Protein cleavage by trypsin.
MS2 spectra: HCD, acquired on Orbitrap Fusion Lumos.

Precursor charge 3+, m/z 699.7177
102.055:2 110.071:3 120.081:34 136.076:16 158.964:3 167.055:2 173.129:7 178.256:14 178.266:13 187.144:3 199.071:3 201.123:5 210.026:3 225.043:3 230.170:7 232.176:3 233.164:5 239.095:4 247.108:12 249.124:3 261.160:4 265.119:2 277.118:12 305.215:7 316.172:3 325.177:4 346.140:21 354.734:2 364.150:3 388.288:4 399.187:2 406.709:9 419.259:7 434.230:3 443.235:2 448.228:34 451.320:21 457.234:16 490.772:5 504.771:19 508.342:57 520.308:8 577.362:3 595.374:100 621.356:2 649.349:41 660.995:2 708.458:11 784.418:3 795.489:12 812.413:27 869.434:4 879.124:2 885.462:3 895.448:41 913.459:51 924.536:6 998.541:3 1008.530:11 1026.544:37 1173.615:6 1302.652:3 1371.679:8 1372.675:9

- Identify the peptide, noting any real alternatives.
  1) (tmtpro)-NTEYTLFESISGK(tmtpro) - 0.99

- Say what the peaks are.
  595.374 (y(3)), 508.342 (y(2)), 913.459 (b(5)), 649.349 (b(3)), 895.448 (b(5)-H2O), 1026.544 (b(6)), 120.081 (Imm-F), 812.413 (b(4)), 451.320 (y(1)), 346.140 (int FES-H2O), 136.076 (Imm-Y), 277.118 (int FE), 795.489 (y(5)), 247.108 (int YT-H2O), 1008.530 (b(6)-H2O), 708.458 (y(4)), 1372.675 (b(9)-H2O iso1), 1371.679 (b(9)-H2O), 520.308 (b(2)), 173.129 (int SI-CO), 305.215 (intact tag), 419.259 (b(1)), 1173.615 (b(7)), 924.536 (y(6)), 201.123 (int SI), 233.164 (int LF-CO), 261.160 (int LF), 364.150 (int FES), 1302.652 (b(8)), 885.462 (a(5)), 784.418 (a(4)), 249.124 (int FE-CO), 577.362 (y(3)-H2O), 265.119 (int YT), 621.356 (a(3)), 354.734 (y(4)^2), 102.055 (Imm-E)

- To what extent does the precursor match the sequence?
  The calculated m/z equals 699.7168; accordingly, the error equals +1.2 ppm.